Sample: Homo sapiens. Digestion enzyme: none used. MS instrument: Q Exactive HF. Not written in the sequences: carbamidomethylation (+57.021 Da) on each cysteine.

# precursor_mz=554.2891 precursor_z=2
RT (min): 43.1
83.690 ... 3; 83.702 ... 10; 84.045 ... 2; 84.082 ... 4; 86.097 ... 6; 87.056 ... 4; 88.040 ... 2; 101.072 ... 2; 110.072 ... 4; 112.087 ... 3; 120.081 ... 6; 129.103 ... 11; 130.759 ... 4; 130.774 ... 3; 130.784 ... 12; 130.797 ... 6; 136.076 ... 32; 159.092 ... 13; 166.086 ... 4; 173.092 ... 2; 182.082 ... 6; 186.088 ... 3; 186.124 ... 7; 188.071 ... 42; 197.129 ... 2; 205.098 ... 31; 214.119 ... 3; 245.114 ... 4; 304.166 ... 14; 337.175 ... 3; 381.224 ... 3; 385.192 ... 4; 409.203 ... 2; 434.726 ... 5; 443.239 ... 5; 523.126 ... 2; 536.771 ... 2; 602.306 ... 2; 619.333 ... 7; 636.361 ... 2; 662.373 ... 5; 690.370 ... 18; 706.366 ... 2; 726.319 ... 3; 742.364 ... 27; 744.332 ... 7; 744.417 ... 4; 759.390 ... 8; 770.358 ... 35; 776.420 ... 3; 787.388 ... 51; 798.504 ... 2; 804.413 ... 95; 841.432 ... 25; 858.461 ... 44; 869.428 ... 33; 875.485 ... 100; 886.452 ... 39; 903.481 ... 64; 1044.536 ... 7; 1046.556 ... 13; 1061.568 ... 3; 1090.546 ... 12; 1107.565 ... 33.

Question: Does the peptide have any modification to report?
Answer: No modification to report.

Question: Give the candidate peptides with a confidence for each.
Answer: RKYGNANVW (prob. 99%)

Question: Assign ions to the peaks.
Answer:
* 875.485 = a8
* 804.413 = b7
* 903.481 = b8
* 787.388 = b7-NH3
* 886.452 = b8-NH3
* 1107.565 = p
* 136.076 = Imm-Y
* 205.098 = y1
* 690.370 = b6
* 304.166 = y2
* 159.092 = Imm-W
* 186.124 = int NV-CO
* 619.333 = b5
* 443.239 = b8-H2O++
* 662.373 = a6
* 87.056 = Imm-N
* 84.082 = Imm-K-NH3
* 776.420 = a7
* 186.088 = int NA
* 337.175 = b6-NH3++
* 112.087 = Imm-R-NH3
* 214.119 = int NV
* 602.306 = b5-NH3

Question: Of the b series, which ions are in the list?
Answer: b5, b6, b7 and b8.

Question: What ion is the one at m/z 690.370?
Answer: The ion observed at m/z 690.370 is b6. It represents the first 6 residues (RKYGNA), charge 1+.

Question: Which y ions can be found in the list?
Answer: y1 and y2.